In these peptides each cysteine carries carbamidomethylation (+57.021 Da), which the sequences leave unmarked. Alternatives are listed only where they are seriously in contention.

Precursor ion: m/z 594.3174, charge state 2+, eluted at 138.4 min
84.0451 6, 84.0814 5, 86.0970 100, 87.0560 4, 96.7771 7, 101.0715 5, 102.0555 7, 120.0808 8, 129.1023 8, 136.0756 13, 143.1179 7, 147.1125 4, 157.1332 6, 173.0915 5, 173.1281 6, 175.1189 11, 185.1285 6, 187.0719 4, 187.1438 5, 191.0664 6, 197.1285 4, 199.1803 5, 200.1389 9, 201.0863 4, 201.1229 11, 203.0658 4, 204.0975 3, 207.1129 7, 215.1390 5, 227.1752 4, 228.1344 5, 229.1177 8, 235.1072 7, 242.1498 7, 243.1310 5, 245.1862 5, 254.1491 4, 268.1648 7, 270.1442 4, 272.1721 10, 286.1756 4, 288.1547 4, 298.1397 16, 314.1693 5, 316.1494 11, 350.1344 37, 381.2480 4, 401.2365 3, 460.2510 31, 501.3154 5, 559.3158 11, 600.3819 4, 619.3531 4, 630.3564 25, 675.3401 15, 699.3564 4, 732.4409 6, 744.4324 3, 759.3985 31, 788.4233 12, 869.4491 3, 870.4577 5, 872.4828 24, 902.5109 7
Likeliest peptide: N[+0.9840]SILEAVPTSR (high)
Theoretical neutral mass: 1186.6194 Da
Mass error: +0.7 ppm
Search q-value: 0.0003
Residues whose order the peaks leave open: N1-S2, P8-S10
Peak assignments:
y1	175.1189
y4	460.2510
y5	559.3158
y6	630.3564
y7	759.3985
y8	872.4828
b2	203.0658
b3	316.1494
b3-18	298.1397
a3	288.1547
int. EA-28	173.0915
int. SI-28	173.1281
int. VP	197.1285
int. IL-28	199.1803
int. EA	201.0863
int. SI	201.1229
int. IL	227.1752
int. AVP	268.1648
int. LEA	314.1693
Imm-E-18	84.0451
Imm-L/I	86.0970
Imm-E	102.0555

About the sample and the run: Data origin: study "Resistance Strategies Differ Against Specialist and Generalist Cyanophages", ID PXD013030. Conditions of this sample: organism: Synechococcus; treatment: cyanophage infection. Enzyme used for proteolysis: trypsin. For these measurements the instrument was Q Exactive and fragmentation was done by HCD.